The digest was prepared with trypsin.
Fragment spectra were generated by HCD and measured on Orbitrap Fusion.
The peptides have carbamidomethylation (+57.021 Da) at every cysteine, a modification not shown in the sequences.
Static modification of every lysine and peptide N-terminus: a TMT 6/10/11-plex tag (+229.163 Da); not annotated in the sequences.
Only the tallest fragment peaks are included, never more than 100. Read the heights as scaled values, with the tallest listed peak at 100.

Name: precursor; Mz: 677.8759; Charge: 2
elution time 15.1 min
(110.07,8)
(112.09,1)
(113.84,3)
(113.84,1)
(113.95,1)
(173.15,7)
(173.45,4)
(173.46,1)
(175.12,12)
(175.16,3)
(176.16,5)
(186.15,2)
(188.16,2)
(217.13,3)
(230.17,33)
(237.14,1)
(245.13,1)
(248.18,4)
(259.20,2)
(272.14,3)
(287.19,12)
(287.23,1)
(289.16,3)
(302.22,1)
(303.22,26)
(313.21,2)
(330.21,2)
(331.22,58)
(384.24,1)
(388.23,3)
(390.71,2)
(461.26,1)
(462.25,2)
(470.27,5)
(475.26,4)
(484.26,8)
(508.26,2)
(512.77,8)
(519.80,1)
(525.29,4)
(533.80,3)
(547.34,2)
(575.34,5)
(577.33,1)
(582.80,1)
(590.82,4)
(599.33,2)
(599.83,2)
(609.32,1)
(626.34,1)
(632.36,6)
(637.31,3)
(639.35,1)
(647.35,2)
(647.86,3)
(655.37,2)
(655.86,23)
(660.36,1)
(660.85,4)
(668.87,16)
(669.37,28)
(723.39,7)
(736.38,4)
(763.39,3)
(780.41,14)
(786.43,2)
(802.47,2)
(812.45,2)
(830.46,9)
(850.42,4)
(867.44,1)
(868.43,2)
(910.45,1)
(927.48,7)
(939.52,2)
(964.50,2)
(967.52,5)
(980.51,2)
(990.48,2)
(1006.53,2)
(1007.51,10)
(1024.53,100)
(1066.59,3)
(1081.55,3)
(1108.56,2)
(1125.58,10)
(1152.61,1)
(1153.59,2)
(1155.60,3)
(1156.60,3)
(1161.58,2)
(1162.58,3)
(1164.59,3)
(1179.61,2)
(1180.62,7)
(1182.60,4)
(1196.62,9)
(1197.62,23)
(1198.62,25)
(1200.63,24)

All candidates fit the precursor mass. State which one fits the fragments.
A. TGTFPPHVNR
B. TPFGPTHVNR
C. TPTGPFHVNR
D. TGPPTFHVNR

Option: B; peptide: TPFGPTHVNR.

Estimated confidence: 99%
Ion assignments: 110.07 Imm-H, 112.09 Imm-R-NH3, 175.12 y1, 217.13 PF-CO internal, 230.17 cleaved tag, 237.14 HV internal, 245.13 PF internal, 272.14 y2-NH3, 289.16 y2, 303.22 a1, 331.22 b1, 388.23 y3, 390.71 y7++, 475.26 b7-H2O++, 484.26 b7++, 508.26 y4-NH3, 512.77 y9++, 525.29 y4, 533.80 b8++, 547.34 a3, 575.34 b3, 590.82 b9++, 609.32 y5-NH3, 626.34 y5, 632.36 b4, 637.31 PFGPTH internal, 668.87 precursor-H2O++, 669.37 precursor-NH3++, 723.39 y6, 763.39 y7-NH3, 780.41 y7, 802.47 a6, 812.45 b6-H2O, 830.46 b6, 910.45 y8-NH3, 927.48 y8, 939.52 a7, 967.52 b7, 1006.53 y9-H2O, 1007.51 y9-NH3, 1024.53 y9, 1066.59 b8, 1180.62 b9